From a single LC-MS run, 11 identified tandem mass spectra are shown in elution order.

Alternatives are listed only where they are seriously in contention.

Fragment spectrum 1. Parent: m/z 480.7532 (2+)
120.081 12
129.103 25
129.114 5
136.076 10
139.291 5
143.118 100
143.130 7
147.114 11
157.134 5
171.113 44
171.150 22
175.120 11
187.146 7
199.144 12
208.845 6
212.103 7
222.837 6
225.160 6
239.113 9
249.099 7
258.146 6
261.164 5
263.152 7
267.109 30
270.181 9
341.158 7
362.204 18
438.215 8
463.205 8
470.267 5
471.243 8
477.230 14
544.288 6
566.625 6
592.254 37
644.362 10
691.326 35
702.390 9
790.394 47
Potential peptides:
1) AVVVDDSQK (prob. 99%)
Modifications: none
Monoisotopic mass: 959.4924 Da
Bonds covered: 6 of 8
Peak annotations: 143.118 -> a2, 790.394 -> y7, 171.113 -> b2, 592.254 -> y5, 691.326 -> y6, 129.103 -> y1-H2O, 171.150 -> VV-CO internal, 362.204 -> y3, 477.230 -> y4, 199.144 -> VV internal, 147.114 -> y1, 270.181 -> b3, 258.146 -> y2-NH3

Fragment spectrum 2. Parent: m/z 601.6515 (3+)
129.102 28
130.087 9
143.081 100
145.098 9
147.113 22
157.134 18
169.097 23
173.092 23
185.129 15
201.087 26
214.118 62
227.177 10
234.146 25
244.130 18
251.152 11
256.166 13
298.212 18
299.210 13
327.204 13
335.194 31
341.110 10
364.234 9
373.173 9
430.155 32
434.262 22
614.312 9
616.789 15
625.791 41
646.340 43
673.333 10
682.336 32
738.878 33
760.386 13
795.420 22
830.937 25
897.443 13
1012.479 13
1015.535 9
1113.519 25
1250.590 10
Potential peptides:
1) AAALLLHTDHNPDVTSK (prob. 99%)
Modifications: none
Monoisotopic mass: 1801.9323 Da
Bonds covered: 14 of 16
Peak annotations: 143.081 -> b2, 214.118 -> b3, 646.340 -> y6, 625.791 -> y11²⁺, 738.878 -> y13²⁺, 682.336 -> y12²⁺, 335.194 -> y3, 129.102 -> y1-H2O, 1113.519 -> y10, 830.937 -> y15²⁺, 234.146 -> y2, 147.113 -> y1, 434.262 -> y4, 795.420 -> y14²⁺, 298.212 -> ALL internal, 157.134 -> AL-CO internal, 616.789 -> y11-H2O²⁺, 185.129 -> AL internal, 897.443 -> y8, 1012.479 -> y9, 760.386 -> y7, 299.210 -> a4, 256.166 -> AAL internal, 327.204 -> b4, 251.152 -> LH internal, 673.333 -> y12-H2O²⁺, 1250.590 -> y11, 227.177 -> LL internal, 130.087 -> y1-NH3, 364.234 -> LLH internal

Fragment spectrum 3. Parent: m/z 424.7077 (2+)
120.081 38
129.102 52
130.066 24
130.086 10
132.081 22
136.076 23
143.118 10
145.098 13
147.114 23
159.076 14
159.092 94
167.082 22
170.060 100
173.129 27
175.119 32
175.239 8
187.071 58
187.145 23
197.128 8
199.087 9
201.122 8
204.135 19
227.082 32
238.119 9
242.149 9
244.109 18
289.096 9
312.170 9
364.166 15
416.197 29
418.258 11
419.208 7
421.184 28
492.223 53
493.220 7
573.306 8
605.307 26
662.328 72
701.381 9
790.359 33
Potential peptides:
1) WGIAGC(cam)GK (prob. 99%)
Modifications: carbamidomethylation on C6
Monoisotopic mass: 847.4011 Da
Bonds covered: 7 of 7
Peak annotations: 159.092 -> imm. W, 662.328 -> y7, 492.223 -> y5, 129.102 -> y1-H2O, 416.197 -> precursor-NH3²⁺, 421.184 -> y4, 605.307 -> y6, 147.114 -> y1, 204.135 -> y2, 244.109 -> b2, 364.166 -> y3, 130.086 -> y1-NH3, 289.096 -> AGC(cam) internal, 242.149 -> GIA internal

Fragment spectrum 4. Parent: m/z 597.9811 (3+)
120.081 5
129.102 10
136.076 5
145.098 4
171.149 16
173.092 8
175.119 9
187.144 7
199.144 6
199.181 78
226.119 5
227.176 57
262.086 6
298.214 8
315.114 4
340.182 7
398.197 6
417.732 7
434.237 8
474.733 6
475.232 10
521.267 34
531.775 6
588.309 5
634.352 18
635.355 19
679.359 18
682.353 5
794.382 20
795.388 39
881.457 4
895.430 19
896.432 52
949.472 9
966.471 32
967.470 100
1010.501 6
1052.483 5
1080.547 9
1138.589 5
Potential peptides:
1) VVETPQKETTPFYPR (prob. 90%)
Modifications: none
Monoisotopic mass: 1790.9203 Da
Bonds covered: 7 of 14
Peak annotations: 679.359 -> y5, 171.149 -> a2, 175.119 -> y1, 340.182 -> y5²⁺, 199.144 -> b2, 1010.501 -> y8, 120.081 -> imm. F, 1138.589 -> y9, 682.353 -> y11²⁺, 136.076 -> imm. Y, 881.457 -> y7

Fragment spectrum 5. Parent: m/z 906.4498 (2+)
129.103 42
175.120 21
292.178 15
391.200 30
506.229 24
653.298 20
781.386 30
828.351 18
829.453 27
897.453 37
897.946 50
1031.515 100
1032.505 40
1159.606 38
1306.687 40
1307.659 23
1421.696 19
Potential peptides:
1) KFDDFKSDLQANEVR (prob. 90%)
Modifications: none
Monoisotopic mass: 1810.8850 Da
Bonds covered: 6 of 14
Peak annotations: 1031.515 -> y9, 897.946 -> precursor-NH3²⁺, 1306.687 -> y11, 1159.606 -> y10, 897.453 -> precursor-H2O²⁺, 781.386 -> b6, 391.200 -> b3, 829.453 -> y7, 506.229 -> b4, 175.120 -> y1, 653.298 -> b5, 1421.696 -> y12

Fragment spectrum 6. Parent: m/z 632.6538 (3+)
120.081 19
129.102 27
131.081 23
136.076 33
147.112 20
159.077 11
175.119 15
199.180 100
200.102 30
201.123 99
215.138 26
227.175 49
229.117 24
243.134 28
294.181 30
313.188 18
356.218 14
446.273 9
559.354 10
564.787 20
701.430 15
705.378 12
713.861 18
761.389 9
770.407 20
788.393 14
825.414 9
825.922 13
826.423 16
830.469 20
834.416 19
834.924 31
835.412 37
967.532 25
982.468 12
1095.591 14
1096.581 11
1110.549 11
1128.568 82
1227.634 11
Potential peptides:
1) DLEESNIQHEAALASLR (prob. 99%)
Modifications: none
Monoisotopic mass: 1894.9385 Da
Bonds covered: 9 of 16
Peak annotations: 201.123 -> a2, 834.924 -> y15²⁺ 13C, 967.532 -> y9, 229.117 -> b2, 830.469 -> y8, 834.416 -> y15²⁺, 826.423 -> y15-H2O²⁺ 13C2, 701.430 -> y7, 175.119 -> y1, 1095.591 -> y10, 825.922 -> y15-H2O²⁺ 13C, 705.378 -> y13²⁺, 559.354 -> y5, 761.389 -> y14-NH3²⁺, 825.414 -> y15-H2O²⁺, 446.273 -> y4
Likely co-fragmented peptide: LLEIAQVPKDHLEDFK, charge 3, m/z 632.35; its peaks: 147.112 -> y1, 227.175 -> b2, 294.181 -> y2, 356.218 -> b3, 788.393 -> y6, 1128.568 -> y9, 1227.634 -> y10

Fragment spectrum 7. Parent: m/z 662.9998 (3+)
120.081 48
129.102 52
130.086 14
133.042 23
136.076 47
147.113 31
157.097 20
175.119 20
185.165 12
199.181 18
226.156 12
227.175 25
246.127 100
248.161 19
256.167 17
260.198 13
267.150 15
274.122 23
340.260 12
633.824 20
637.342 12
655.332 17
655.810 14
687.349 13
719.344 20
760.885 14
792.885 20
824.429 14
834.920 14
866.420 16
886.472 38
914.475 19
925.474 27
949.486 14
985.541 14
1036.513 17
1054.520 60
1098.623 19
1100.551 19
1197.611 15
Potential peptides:
1) VGVFFGGM(ox)NISKDEETLK (prob. 90%)
Modifications: oxidation on M8
Monoisotopic mass: 1985.9768 Da
Bonds covered: 7 of 17
Peak annotations: 129.102 -> a2, 120.081 -> imm. F, 147.113 -> y1, 792.885 -> y14²⁺, 157.097 -> b2, 719.344 -> y13²⁺, 256.167 -> b3, 866.420 -> y15²⁺, 949.486 -> y8, 760.885 -> y14-CH4SO²⁺, 130.086 -> y1-NH3, 260.198 -> y2, 687.349 -> y13-CH4SO²⁺

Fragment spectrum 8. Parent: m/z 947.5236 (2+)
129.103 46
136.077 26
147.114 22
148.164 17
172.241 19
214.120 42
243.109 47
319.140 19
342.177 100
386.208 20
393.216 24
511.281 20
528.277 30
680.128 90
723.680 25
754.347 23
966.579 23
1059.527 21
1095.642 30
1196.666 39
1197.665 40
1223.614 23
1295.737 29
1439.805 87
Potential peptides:
1) VNQIGSVTESINAHLLAK (prob. 90%)
Modifications: none
Monoisotopic mass: 1893.0320 Da
Bonds covered: 7 of 17
Peak annotations: 342.177 -> b3, 1439.805 -> y14, 129.103 -> y1-H2O, 214.120 -> b2, 1197.665 -> y11 13C, 1196.666 -> y11, 1295.737 -> y12, 966.579 -> y9, 147.114 -> y1, 386.208 -> QIGS internal

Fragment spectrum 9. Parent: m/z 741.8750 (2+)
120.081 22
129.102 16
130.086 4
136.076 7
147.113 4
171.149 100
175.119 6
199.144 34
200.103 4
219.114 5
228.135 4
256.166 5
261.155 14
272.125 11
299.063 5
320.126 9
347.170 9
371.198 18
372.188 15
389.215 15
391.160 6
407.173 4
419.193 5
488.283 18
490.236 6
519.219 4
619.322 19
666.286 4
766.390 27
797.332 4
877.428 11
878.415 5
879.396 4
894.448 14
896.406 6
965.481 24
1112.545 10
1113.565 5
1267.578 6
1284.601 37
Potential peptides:
1) VVGDFAQFMVQNK (prob. 99%)
Modifications: none
Monoisotopic mass: 1481.7337 Da
Bonds covered: 11 of 12
Peak annotations: 171.149 -> a2, 1284.601 -> y11, 199.144 -> b2, 766.390 -> y6, 965.481 -> y8, 120.081 -> imm. F, 619.322 -> y5, 488.283 -> y4, 371.198 -> b4, 129.102 -> y1-H2O, 389.215 -> y3, 372.188 -> y3-NH3, 894.448 -> y7, 261.155 -> y2, 272.125 -> VGD internal, 877.428 -> y7-NH3, 1112.545 -> y9, 347.170 -> FAQ internal, 320.126 -> GDF internal, 391.160 -> GDFA internal, 1267.578 -> y11-NH3, 256.166 -> b3, 219.114 -> FA internal, 419.193 -> VGDF internal, 228.135 -> VQ internal, 130.086 -> y1-NH3, 147.113 -> y1, 200.103 -> AQ internal, 407.173 -> QFM internal

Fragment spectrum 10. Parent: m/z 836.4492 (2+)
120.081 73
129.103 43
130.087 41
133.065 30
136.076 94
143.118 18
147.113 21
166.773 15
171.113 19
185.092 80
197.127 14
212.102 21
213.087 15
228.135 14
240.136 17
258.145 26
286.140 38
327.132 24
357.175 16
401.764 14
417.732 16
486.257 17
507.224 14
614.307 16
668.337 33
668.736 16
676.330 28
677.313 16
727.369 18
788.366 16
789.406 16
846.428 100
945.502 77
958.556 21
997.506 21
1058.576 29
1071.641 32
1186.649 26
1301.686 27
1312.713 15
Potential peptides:
1) VGTLDQLVGLSDDLAR (prob. 99%)
Modifications: none
Monoisotopic mass: 1670.8839 Da
Bonds covered: 8 of 15
Peak annotations: 846.428 -> y8, 945.502 -> y9, 129.103 -> a2, 1058.576 -> y10, 676.330 -> y6, 1301.686 -> y12, 258.145 -> b3, 1186.649 -> y11, 486.257 -> b5, 240.136 -> b3-H2O, 789.406 -> y7, 357.175 -> LDQ internal, 614.307 -> b6

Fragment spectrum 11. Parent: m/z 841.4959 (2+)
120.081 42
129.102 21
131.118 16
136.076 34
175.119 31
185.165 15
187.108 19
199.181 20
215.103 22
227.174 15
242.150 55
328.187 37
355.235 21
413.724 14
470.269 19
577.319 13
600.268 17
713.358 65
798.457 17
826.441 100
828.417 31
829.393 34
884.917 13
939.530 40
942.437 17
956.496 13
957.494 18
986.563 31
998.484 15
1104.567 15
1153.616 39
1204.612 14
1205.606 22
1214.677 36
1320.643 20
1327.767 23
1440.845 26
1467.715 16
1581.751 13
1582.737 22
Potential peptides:
1) IQLIDISNILAEAIR (prob. 90%)
Modifications: none
Monoisotopic mass: 1680.9774 Da
Bonds covered: 5 of 14
Peak annotations: 242.150 -> b2, 1214.677 -> y11, 175.119 -> y1, 986.563 -> y9, 1440.845 -> y13, 1327.767 -> y12, 355.235 -> b3, 470.269 -> y4-H2O

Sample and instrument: Enzyme: trypsin. The peptides were measured on Q Exactive HF.